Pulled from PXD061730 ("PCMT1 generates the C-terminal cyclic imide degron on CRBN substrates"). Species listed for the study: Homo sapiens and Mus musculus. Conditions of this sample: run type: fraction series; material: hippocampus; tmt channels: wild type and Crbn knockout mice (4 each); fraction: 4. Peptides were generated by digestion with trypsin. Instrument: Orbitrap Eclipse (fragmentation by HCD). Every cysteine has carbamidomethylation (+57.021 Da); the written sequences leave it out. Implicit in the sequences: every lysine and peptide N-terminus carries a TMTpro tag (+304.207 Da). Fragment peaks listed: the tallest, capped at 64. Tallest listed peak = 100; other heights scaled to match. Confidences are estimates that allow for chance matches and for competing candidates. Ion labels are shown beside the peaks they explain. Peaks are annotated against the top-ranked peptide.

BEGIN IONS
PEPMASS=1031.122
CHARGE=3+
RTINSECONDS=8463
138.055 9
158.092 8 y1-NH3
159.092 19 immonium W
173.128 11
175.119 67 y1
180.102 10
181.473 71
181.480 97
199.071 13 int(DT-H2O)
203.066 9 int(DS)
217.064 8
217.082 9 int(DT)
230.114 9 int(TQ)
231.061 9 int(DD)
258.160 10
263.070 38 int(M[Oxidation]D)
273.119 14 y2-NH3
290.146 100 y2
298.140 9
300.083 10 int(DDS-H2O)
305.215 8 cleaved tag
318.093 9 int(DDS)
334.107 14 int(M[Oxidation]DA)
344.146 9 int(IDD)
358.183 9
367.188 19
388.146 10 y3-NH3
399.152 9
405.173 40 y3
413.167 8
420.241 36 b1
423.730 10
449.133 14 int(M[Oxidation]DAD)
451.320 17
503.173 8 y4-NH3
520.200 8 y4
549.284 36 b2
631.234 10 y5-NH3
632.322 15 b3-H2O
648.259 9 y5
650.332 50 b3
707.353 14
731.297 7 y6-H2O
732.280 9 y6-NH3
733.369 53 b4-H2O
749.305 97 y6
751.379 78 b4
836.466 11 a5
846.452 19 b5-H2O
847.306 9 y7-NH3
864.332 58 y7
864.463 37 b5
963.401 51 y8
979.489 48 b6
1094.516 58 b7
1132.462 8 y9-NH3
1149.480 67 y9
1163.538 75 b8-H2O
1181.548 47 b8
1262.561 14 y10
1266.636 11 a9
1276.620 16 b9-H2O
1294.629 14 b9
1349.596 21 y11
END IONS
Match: DETTIDDSIM[Oxidation]DADSLWVDTQDDDR
Probability: 0.99
Other possibilities: none found
PTMs: oxidation on M10
Theoretical neutral mass: 3090.3420 Da
Share of listed intensity explained: 82%